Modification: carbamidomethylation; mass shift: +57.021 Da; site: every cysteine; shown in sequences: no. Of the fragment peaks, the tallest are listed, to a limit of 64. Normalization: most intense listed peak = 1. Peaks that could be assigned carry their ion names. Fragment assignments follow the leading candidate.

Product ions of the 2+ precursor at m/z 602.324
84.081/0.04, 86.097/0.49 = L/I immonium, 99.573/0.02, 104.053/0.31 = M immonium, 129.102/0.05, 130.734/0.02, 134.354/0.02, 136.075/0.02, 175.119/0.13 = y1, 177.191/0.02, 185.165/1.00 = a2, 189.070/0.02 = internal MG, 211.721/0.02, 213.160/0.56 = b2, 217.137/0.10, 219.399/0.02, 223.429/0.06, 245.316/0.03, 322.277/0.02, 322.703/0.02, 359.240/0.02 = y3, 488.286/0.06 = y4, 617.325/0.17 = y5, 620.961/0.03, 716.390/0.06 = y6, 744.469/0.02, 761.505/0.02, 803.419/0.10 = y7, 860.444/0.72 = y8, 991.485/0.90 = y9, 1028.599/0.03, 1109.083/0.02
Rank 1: VLMGSVEEALR [99%]
Theoretical neutral mass: 1202.6329 Da | Matched intensity: 89% | Bond coverage: 8 of 10 | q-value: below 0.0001 | Protein: 2-amino-3,7-dideoxy-D-threo-hept-6-ulosonate synthase (aroGFH, A0A060HNK9) | Organism: Nitrososphaera viennensis | Neutral mass: 1202.633 Da | Residues the ladder does not order: V1-L2, A9-L10

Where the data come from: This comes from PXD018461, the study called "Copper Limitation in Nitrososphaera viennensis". The sample was obtained from Nitrososphaera viennensis EN76. Experimental condition: strain: EN76; material: cells; treatment: copper limitation (TETA chelator); time: 13 days; extract: TRIzol protein extract. The enzyme used for digestion was trypsin. The measurements were made on Q Exactive Plus. The peak lists were processed by MaxQuant, which moves fragments of known charge to their 1+ m/z.